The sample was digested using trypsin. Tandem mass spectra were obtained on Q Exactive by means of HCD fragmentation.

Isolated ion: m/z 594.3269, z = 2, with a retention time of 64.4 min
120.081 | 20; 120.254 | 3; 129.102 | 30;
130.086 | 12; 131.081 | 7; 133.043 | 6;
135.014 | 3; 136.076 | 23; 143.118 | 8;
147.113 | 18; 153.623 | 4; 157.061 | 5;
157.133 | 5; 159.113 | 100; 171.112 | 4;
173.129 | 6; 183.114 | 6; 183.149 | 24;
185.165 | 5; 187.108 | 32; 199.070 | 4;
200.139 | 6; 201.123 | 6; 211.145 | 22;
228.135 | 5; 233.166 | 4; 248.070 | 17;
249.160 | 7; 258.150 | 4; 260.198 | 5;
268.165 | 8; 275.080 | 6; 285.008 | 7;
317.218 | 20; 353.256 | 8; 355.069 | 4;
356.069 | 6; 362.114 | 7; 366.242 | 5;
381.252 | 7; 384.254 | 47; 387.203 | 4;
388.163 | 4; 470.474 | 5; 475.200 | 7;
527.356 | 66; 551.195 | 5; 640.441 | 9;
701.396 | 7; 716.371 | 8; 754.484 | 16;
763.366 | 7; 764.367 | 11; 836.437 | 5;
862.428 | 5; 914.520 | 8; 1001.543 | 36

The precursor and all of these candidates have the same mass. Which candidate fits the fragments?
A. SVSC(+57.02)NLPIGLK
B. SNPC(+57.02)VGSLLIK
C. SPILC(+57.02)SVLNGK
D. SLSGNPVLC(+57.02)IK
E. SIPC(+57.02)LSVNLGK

Final answer: A, SVSC(+57.02)NLPIGLK. Series b and y, matched ions: 9 for A, 2 for B, 1 for C, 3 for D and 3 for E.

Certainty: 99%
Peak annotations: 147.113 y1, 260.198 y2, 317.218 y3, 527.356 y5, 640.441 y6, 754.484 y7, 914.520 y8, 1001.543 y9, 187.108 b2, 129.102 y1-H2O, 130.086 y1-NH3, 159.113 a2, 143.118 internal IG-CO, 171.112 internal IG, 183.149 internal LP-CO, 200.139 internal NL-CO, 211.145 internal LP, 228.135 internal NL, 248.070 internal SC(+57.02), 268.165 internal PIG, 275.080 internal C(+57.02)N, 362.114 internal SC(+57.02)N, 381.252 internal LPIG, 388.163 internal C(+57.02)NL, 475.200 internal SC(+57.02)NL, 133.043 imm(C(cam))